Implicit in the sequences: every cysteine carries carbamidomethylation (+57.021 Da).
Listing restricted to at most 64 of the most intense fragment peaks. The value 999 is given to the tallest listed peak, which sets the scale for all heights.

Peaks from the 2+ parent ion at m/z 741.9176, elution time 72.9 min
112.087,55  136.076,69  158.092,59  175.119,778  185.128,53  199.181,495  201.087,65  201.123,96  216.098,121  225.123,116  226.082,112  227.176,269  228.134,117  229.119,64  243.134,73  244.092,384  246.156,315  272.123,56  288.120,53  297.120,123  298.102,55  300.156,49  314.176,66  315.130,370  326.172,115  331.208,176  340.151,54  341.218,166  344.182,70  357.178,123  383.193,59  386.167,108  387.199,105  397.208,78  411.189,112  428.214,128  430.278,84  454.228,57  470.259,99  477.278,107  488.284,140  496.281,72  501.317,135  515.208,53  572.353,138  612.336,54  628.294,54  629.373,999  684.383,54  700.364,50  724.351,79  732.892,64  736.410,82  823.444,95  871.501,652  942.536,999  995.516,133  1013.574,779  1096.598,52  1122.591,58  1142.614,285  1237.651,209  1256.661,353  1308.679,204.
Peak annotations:
  175.119 y1 +R
  331.208 y3 +GV
  430.278 y4 +V
  501.317 y5 +A
  572.353 y6 +A
  629.373 y7 +G
  871.501 y9 +EI
  942.536 y10 +A
  1013.574 y11 +A
  1142.614 y12 +E
  1256.661 y13 +N
  227.176 b2 +LL
  341.218 b3 +N
  470.259 b4 +E
  612.336 b6 +AA
  158.092 y1-NH3
  724.351 b7-NH3
  199.181 a2
  201.087 EA internal
  216.098 NE-CO internal
  225.123 EI-H2O internal
  226.082 NE-H2O internal
  228.134 LN internal
  243.134 EI internal
  244.092 NE internal
  272.123 EAA internal
  297.120 NEA-H2O internal
  315.130 NEA internal
  357.178 LNE internal
  386.167 NEAA internal
  428.214 LNEA internal
  112.087 immonium R-NH3
Match: LLNEAAEIGAAVGVR [very strong, 99%]
Chemical formula: C64H111N19O21
Cleavages seen: 11 of 14
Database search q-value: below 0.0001
Likely also present: DLADLVRPDLEAR (2+, m/z 741.90): b2 229.119, y2 246.156, b3 300.156, y4 488.284, y6 700.364, b9 995.516, b11 1237.651, b12 1308.679

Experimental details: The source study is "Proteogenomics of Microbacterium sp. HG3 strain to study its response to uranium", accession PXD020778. The sample under study is from Microbacterium sp. Experimental condition: strain: HG3. The protein sample was treated with trypsin for digestion. The measurements were made on Q Exactive HF.